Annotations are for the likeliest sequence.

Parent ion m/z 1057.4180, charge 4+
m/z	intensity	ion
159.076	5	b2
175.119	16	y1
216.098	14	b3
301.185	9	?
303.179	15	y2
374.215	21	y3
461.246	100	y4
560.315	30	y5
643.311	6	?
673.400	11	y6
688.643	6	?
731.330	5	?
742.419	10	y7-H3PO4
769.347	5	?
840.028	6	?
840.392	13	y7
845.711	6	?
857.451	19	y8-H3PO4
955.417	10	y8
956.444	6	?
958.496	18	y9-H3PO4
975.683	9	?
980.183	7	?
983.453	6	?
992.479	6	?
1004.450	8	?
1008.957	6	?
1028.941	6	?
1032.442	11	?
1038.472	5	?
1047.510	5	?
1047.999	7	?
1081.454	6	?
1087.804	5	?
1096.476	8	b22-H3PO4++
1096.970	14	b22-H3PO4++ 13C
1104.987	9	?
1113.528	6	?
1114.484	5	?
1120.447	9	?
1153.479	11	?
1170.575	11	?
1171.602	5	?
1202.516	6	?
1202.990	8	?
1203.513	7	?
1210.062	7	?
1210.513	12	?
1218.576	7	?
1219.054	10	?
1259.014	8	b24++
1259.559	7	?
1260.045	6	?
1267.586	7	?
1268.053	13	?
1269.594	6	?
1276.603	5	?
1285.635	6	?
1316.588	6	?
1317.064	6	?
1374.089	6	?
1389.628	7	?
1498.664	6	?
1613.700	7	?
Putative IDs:
- TGGIGDS[+79.9663]RPPSFHPHAGGGS[+79.9663]QENLDNDT[+79.9663]ETDS[+79.9663]LVSAQR | 25%
- TGGIGDS[+79.9663]RPPS[+79.9663]FHPHAGGGSQENLDNDT[+79.9663]ETDS[+79.9663]LVSAQR | 20%
- TGGIGDSRPPS[+79.9663]FHPHAGGGS[+79.9663]QENLDNDT[+79.9663]ETDS[+79.9663]LVSAQR | 20%
- TGGIGDS[+79.9663]RPPS[+79.9663]FHPHAGGGS[+79.9663]QENLDNDTETDS[+79.9663]LVSAQR | 10%
The site of the modification is ambiguous.

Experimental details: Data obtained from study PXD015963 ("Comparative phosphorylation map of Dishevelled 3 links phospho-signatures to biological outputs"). The analysed material came from Homo sapiens. Conditions of this sample: strain: HEK293T; material: cells, anti-FLAG immunoprecipitate (DVL3 gel band); genotype: FLAG-DVL3 overexpression; treatment: NEK2 co-expression; extract: unenriched digest. Enzyme used for proteolysis: trypsin. Run on LTQ Orbitrap Elite, fragmented with HCD.